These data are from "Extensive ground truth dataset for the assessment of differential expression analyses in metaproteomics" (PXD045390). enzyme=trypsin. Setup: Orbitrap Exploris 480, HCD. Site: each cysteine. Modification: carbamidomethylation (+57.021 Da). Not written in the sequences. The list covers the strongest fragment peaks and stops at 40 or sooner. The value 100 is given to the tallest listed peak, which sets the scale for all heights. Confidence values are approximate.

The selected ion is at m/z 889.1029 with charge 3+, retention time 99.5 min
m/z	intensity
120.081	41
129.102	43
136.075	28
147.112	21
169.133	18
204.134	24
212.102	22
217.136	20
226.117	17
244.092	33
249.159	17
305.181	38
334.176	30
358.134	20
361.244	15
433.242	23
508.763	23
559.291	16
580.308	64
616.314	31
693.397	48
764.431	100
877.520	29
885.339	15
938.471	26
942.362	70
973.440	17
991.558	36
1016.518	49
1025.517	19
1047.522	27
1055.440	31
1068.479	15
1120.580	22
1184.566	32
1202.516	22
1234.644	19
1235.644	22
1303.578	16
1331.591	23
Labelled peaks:
- y1+, 147.112
- y2+, 204.134
- y3+, 305.181
- y4+, 433.242
- y5+, 580.308
- y6+, 693.397
- y7+, 764.431
- y8+, 877.520
- y9+, 991.558
- y10+, 1120.580
- y11+, 1234.644
- b5+, 559.291
- b6+, 616.314
- b10+, 938.471
- b11+, 1025.517
- y1-H2O+, 129.102
- a2+, 217.136
- int AGP, 226.117
- int NE, 244.092
- int NEN, 358.134
- imm F, 120.081
- y11+ isotope, 1235.644
Assignment: LMKDAGPPGASSN(deam)GFNENLALFQTGK, probability 0.85
Modified residues: deamidation on N13; Explained intensity: 60%; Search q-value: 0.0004; Precursor neutral mass: 2664.287 Da